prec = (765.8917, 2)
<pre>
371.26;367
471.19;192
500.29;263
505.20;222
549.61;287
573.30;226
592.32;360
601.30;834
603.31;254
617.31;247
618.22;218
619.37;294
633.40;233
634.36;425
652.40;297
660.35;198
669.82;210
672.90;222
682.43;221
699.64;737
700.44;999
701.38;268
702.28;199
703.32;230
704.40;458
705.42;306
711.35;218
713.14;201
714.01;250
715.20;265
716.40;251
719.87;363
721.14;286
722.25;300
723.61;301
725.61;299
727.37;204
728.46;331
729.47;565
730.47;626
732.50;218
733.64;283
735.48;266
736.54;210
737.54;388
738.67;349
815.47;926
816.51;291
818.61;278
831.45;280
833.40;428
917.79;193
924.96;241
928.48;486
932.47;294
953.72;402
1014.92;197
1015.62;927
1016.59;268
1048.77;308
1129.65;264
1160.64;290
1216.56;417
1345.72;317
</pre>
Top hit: GKESNSLDVTEPVR - near certain, 99%
PTMs: none
Chemical formula: C63H107N19O25
Calculated mass: 1529.7686 Da
Precursor error: +0.2 ppm
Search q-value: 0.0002
Protein: Trafficking protein particle complex III-specific subunit 85 (TRS85, P46944)
Organism: Saccharomyces cerevisiae
Precursor neutral mass: 1529.769 Da
Fragment matches:
<pre>
371.26;367 = y3
471.19;192 = ?
500.29;263 = y4
505.20;222 = ?
549.61;287 = ?
573.30;226 = ?
592.32;360 = ?
601.30;834 = y5
603.31;254 = b6
617.31;247 = ?
618.22;218 = ?
619.37;294 = ?
633.40;233 = ?
634.36;425 = ?
652.40;297 = ?
660.35;198 = ?
669.82;210 = ?
672.90;222 = ?
682.43;221 = y6-H2O
699.64;737 = ?
700.44;999 = y6
701.38;268 = y6 M+1
702.28;199 = ?
703.32;230 = ?
704.40;458 = ?
705.42;306 = ?
711.35;218 = ?
713.14;201 = ?
714.01;250 = ?
715.20;265 = ?
716.40;251 = ?
719.87;363 = ?
721.14;286 = ?
722.25;300 = ?
723.61;301 = ?
725.61;299 = ?
727.37;204 = ?
728.46;331 = ?
729.47;565 = ?
730.47;626 = ?
732.50;218 = ?
733.64;283 = ?
735.48;266 = ?
736.54;210 = ?
737.54;388 = y13^2
738.67;349 = ?
815.47;926 = y7
816.51;291 = y7 M+1
818.61;278 = ?
831.45;280 = b8
833.40;428 = ?
917.79;193 = ?
924.96;241 = ?
928.48;486 = y8
932.47;294 = ?
953.72;402 = ?
1014.92;197 = ?
1015.62;927 = y9
1016.59;268 = y9 M+1
1048.77;308 = ?
1129.65;264 = y10
1160.64;290 = b11
1216.56;417 = y11
1345.72;317 = y12
</pre>

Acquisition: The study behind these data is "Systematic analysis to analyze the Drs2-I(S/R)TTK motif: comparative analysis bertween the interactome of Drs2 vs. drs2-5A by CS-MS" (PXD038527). The sample material stems from Saccharomyces cerevisiae. Sample details: material: cells; treatment: DSSO crosslinking 2.5 mM; extract: GFP-Trap pull-down. Proteolytic enzyme: trypsin. Instrument: LTQ Orbitrap Velos (fragmentation by CID). Fragments were measured at unit resolution, so match them within 0.5 m/z.